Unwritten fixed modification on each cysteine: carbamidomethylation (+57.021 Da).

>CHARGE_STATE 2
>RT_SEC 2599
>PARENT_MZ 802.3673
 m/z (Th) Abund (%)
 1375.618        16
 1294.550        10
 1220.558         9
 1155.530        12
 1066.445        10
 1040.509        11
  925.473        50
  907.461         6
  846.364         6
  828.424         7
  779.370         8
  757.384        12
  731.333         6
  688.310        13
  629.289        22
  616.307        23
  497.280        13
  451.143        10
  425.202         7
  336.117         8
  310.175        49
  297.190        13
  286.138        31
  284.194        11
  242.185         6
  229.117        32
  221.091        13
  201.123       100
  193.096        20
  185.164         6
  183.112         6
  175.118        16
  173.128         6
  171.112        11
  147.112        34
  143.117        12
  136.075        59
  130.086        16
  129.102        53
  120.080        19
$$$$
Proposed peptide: DIGYDDPAKGFDYK 99%
Matched intensity: 87%
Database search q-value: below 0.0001
Protein match: S-adenosylmethionine synthase (PHATRDRAFT_bd913, B7S466)
Location: 77-90
Marked peaks: imm. F = 120.080 | y1-H2O = 129.102 | y1-NH3 = 130.086 | imm. Y = 136.075 | internal-IG-CO = 143.117 | y1 = 147.112 | internal-IG = 171.112 | internal-GY-CO = 193.096 | a2 = 201.123 | internal-GY = 221.091 | b2 = 229.117 | b3 = 286.138 | internal-PAK = 297.190 | y2 = 310.175 | internal-GYD = 336.117 | y3 = 425.202 | internal-GYDD = 451.143 | internal-PAKGFD = 616.307 | y5 = 629.289 | y12 2+ = 688.310 | y6 = 757.384 | y7 = 828.424 | y8-H2O = 907.461 | y8 = 925.473 | y9 = 1040.509 | y10 = 1155.530 | b12 = 1294.550 | y12 = 1375.618

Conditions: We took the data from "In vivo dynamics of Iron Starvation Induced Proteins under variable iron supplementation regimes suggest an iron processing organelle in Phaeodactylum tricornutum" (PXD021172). Sample: Phaeodactylum tricornutum. Protein cleavage by trypsin. The measurements were made on Q Exactive Plus.